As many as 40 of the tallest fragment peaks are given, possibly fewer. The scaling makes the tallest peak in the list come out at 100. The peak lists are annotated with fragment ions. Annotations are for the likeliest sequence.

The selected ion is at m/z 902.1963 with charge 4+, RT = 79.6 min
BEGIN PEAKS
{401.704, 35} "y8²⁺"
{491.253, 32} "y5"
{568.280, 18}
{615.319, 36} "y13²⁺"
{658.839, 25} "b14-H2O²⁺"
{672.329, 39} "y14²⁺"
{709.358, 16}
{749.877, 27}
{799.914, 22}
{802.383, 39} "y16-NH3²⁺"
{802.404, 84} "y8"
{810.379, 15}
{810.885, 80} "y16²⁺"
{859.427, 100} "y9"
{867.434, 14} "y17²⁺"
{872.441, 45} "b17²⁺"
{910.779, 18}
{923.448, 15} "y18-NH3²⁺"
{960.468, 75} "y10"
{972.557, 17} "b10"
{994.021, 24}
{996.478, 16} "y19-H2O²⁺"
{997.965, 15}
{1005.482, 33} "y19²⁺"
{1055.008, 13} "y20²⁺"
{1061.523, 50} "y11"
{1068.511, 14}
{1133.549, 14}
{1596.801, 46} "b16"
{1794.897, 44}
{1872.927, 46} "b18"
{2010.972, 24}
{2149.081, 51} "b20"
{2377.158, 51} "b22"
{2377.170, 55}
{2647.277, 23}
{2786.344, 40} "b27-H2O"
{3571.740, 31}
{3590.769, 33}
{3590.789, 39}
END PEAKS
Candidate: GKPFGTTALVSMSGYVFELYNNPATTGPDVTTGGR (90%)
Modifications: none
Calculated mass: 3604.7508 Da
Neutral mass: 3604.756 Da

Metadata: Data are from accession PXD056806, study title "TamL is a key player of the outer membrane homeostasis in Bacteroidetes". This sample is of Flavobacterium johnsoniae origin. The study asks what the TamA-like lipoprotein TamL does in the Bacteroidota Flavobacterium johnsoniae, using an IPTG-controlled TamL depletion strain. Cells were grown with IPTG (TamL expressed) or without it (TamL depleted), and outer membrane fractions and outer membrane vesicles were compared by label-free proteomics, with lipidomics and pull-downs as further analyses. Conditions of this sample: medium: CYE medium. Cleavage enzyme: trypsin. Instrument: timsTOF Pro.